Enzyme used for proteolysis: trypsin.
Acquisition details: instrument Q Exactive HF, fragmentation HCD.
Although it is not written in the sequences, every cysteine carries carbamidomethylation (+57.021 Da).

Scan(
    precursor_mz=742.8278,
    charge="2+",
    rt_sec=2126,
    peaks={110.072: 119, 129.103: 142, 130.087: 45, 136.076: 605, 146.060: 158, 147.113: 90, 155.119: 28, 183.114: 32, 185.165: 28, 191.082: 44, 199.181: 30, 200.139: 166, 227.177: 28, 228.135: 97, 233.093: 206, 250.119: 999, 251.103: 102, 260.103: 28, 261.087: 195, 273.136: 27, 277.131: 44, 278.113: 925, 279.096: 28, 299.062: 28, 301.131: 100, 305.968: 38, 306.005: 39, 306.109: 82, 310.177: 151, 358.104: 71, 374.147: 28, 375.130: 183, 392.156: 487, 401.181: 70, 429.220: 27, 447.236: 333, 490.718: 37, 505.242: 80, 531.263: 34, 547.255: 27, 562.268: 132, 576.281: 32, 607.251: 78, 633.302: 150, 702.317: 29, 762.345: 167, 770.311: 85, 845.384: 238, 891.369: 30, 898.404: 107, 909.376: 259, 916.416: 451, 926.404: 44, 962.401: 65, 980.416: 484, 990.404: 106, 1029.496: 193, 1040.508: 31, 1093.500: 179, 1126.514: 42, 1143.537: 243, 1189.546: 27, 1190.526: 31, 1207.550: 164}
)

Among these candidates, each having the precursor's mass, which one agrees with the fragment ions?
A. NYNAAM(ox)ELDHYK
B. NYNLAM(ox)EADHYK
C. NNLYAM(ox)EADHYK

B (NYNLAM(ox)EADHYK).

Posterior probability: 99%
Fragment matches: 110.072 imm(H), 129.103 y1-H2O+, 130.087 y1-NH3+, 136.076 imm(Y), 147.113 y1+, 200.139 int(NL-CO), 228.135 int(NL), 250.119 a2+, 260.103 b2-H2O+, 261.087 b2-NH3+, 273.136 int(HY-CO), 278.113 b2+, 301.131 int(HY), 310.177 y2+, 374.147 b3-H2O+, 375.130 b3-NH3+, 392.156 b3+, 447.236 y3+, 490.718 y8++, 505.242 b4+, 547.255 y9++, 562.268 y4+, 576.281 b5+, 633.302 y5+, 762.345 y6+, 845.384 y7-CH4SO+, 891.369 y7-H2O+, 909.376 y7+, 916.416 y8-CH4SO+, 962.401 y8-H2O+, 980.416 y8+, 1093.500 y9+, 1189.546 y10-H2O+, 1190.526 y10-NH3+, 1207.550 y10+